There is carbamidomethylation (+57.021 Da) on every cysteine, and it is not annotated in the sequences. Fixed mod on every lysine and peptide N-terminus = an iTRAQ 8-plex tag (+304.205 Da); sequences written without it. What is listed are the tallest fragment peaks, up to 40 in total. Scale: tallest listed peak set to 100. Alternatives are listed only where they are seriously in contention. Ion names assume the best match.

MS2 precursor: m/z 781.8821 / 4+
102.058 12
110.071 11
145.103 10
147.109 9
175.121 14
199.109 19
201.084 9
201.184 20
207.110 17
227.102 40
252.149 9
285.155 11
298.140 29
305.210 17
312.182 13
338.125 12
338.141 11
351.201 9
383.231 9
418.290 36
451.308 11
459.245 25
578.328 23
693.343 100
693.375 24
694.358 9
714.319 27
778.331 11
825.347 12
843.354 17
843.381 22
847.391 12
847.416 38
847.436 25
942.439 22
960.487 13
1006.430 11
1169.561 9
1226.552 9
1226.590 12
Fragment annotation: b3 (693.343) | b1 (418.290) | PEA internal (298.140) | y3 (459.245) | b5 (847.436) | b2 (578.328) | y8-CH4SO (942.439) | tag ion (305.210) | y1 (175.121) | y2 (312.182) | y11-CH4SO (1226.590) | y8 (1006.430) | Imm-H (110.071) | y6 (778.331) | LGN internal (285.155)
Candidate: ICDPGLTSFEPEALGNLVEGM(+15.99)DFHR
How sure: good
Mass error: +1.4 ppm | Intensity explained: 48% | Cleavages seen: 9 of 24 | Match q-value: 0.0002 | Protein match: Calcium/calmodulin-dependent protein kinase type II subunit beta (Camk2b, P08413) | Position in protein: 436-460 | Stretches of unproven order: P4-G5, L6-L17, V18-E19, G20-D22

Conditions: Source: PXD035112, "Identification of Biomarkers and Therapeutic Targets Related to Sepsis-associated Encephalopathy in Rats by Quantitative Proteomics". Organism(s): Rattus norvegicus. Recorded for this sample: strain: Sprague-Dawley; material: whole brain tissue; time: 24 h after surgery; mixed groups: cecal ligation and puncture sepsis and sham surgery. Digested with trypsin. These spectra were measured on TripleTOF 5600.